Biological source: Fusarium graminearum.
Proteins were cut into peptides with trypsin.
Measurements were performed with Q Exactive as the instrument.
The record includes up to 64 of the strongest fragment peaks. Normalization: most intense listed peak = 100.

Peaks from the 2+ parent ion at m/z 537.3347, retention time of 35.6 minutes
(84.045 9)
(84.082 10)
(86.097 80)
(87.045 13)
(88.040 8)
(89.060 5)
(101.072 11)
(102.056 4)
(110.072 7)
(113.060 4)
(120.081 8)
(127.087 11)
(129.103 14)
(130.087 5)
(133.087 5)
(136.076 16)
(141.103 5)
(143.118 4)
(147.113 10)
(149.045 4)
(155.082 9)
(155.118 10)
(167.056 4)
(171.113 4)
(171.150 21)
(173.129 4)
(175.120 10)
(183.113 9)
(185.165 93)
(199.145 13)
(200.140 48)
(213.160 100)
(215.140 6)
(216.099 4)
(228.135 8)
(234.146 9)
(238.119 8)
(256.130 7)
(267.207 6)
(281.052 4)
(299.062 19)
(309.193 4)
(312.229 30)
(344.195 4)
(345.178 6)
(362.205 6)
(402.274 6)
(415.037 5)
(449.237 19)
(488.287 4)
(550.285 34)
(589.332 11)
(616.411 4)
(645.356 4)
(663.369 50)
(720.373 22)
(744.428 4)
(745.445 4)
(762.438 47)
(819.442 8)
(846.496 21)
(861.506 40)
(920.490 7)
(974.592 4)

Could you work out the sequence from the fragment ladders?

The precursor at m/z 537.3347 with charge 2+ has a neutral mass of 1072.655 Da.

Beginning at water plus a proton (19.018), read the y ions from the C-terminus:
y1 147.113: +128.095 = K
y2 234.146: +87.033 = S
y3 362.205: +128.059 = Q
y4 449.237: +87.032 = S
y5 550.285: +101.048 = T
y6 663.369: +113.084 = L/I
y7 762.438: +99.069 = V
y8 861.506: +99.068 = V
y9 974.592: +113.086 = L/I
What remains between the final y ion and the whole peptide (MH+)? 99.07 = V

b ladder, starting at 1.007 for a proton, read from the N-terminus:
b2 213.160: +212.153 = possibly L/I + V (order not shown)
b3 312.229: +99.069 = V

The peptide in the match is VLVVLTSQSK, at 1072.649 Da by calculation. Note that the steps do not separate L from I.

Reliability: 90%
Fragment ions: {"84.045": "immonium Q-NH3", "84.082": "immonium K-NH3", "86.097": "immonium L/I", "101.072": "immonium Q", "129.103": "y1-H2O", "130.087": "y1-NH3", "147.113": "y1", "171.150": "internal VV-CO", "185.165": "a2", "199.145": "internal VV", "213.160": "b2", "215.140": "internal LT", "216.099": "internal SQ", "234.146": "y2", "312.229": "b3", "344.195": "y3-H2O", "345.178": "y3-NH3", "362.205": "y3", "449.237": "y4", "550.285": "y5", "645.356": "y6-H2O", "663.369": "y6", "744.428": "y7-H2O", "762.438": "y7", "861.506": "y8", "974.592": "y9"}
Apparently also in the isolation window: GPTVMTLAER, charge 2, m/z 537.79; its peaks: b2 155.082, y1 175.120, b3 256.130, y4 488.287, y5 589.332, y6 720.373, y7 819.442, y8 920.490